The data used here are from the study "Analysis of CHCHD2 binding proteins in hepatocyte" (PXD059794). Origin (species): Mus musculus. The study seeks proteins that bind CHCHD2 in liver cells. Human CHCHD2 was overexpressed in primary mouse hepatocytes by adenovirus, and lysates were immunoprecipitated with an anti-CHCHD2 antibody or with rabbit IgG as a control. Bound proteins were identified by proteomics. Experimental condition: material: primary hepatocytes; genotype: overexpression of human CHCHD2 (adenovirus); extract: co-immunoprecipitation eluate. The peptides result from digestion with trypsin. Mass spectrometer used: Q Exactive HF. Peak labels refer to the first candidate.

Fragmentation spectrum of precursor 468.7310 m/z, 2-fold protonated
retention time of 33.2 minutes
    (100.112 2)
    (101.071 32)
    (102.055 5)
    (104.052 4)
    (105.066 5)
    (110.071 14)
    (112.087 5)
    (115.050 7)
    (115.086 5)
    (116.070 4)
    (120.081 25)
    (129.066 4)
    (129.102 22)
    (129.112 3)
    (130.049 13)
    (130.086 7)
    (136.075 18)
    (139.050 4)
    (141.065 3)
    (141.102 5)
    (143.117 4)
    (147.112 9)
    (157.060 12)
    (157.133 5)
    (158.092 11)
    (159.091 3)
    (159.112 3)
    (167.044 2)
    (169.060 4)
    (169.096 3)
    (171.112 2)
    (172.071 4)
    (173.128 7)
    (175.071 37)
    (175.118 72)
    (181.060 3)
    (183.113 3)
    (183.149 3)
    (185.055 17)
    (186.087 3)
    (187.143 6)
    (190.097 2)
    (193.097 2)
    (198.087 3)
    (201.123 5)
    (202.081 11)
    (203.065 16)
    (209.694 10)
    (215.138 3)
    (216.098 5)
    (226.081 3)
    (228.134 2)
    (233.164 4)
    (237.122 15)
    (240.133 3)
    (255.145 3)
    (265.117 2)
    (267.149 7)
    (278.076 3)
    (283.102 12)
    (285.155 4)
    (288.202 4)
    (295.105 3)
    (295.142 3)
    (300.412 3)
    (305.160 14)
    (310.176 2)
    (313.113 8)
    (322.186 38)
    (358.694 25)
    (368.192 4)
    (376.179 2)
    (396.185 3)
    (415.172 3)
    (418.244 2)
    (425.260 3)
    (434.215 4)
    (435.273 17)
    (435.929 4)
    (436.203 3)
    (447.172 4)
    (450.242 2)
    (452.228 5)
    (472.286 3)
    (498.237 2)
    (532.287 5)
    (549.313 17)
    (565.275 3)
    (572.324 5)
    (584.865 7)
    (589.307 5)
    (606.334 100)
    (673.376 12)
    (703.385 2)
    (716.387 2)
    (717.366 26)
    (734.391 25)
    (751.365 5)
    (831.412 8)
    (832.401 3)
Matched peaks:
  175.12 y1 +R
  322.19 y2 +F
  435.27 y3 +L
  549.31 y4 +N
  606.33 y5 +G
  734.39 y6 +Q
  203.07 b2 +DS
  158.09 y1-NH3
  305.16 y2-NH3
  418.24 y3-NH3
  532.29 y4-NH3
  589.31 y5-NH3
  717.37 y6-NH3
  185.06 b2-H2O
  313.11 b3-H2O
  175.07 a2
  172.07 GN internal
  186.09 QG internal
  198.09 SQ-H2O internal
  216.10 SQ internal
  228.13 NL internal
  285.16 GNL internal
  101.07 immonium Q
  112.09 immonium R-NH3
  120.08 immonium F
  129.11 immonium R
Putative IDs:
- DSQGNLFR	99%
Mods: none
Formula: C39H61N13O14
Calculated monoisotopic mass: 935.4461 Da
Bonds covered: 6 of 7
Organism: Mus musculus